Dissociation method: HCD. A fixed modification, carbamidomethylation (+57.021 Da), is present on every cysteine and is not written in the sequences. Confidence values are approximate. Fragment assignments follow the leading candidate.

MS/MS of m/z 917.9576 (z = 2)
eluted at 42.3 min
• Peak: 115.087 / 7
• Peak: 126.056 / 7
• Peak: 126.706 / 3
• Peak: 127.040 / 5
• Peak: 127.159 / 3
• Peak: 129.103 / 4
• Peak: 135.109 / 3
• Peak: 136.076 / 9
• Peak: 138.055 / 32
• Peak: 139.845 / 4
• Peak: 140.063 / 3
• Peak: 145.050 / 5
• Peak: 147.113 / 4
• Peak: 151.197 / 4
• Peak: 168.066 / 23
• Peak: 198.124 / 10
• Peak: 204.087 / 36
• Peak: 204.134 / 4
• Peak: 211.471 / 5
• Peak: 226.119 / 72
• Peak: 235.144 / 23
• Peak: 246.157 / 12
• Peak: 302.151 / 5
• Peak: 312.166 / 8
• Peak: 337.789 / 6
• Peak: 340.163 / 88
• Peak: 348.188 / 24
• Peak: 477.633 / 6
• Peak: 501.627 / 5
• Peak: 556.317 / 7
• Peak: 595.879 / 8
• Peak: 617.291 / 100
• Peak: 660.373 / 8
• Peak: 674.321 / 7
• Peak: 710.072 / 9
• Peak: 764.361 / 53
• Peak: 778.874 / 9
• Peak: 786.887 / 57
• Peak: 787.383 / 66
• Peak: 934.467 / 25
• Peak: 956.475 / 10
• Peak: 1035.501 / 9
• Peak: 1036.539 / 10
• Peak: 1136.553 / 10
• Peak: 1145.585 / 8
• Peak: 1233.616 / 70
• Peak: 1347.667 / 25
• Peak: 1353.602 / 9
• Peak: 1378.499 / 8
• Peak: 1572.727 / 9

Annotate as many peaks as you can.
ion	m/z
y1+ +K	147.113
y2+ +G	204.134
y4+ +GS	348.188
y7+ +PGD	617.291
y8+ +F	764.361
y10+ +GI	934.467
y11+ +T	1035.501
y12+ +T	1136.553
y13+ +P	1233.616
y14+ +N	1347.667
y14++	674.321
y16++ +PQ	786.887
y1-H2O+	129.103
a2+	235.144
PQ-CO internal	198.124
PQ internal	226.119
FPG internal	302.151
PQN internal	340.163
Y immonium	136.076
y16++ 13C	787.383

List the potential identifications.
YVPQNPTTGIFPGDGSGK
Conf.: 99%

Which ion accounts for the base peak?
The ion y7+ accounts for m/z 617.291: the last 7 residues (PGDGSGK), charge 1+.

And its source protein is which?
Myeloid cell surface antigen CD33 (CD33, P20138), residues 233 to 250.

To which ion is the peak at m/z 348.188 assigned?
m/z 348.188 is assigned as y4+, that is, the last 4 residues (GSGK), charge 1+.

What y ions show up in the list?
y1, y2, y4, y7, y8, y10, y11, y12, y13, y14 and y16.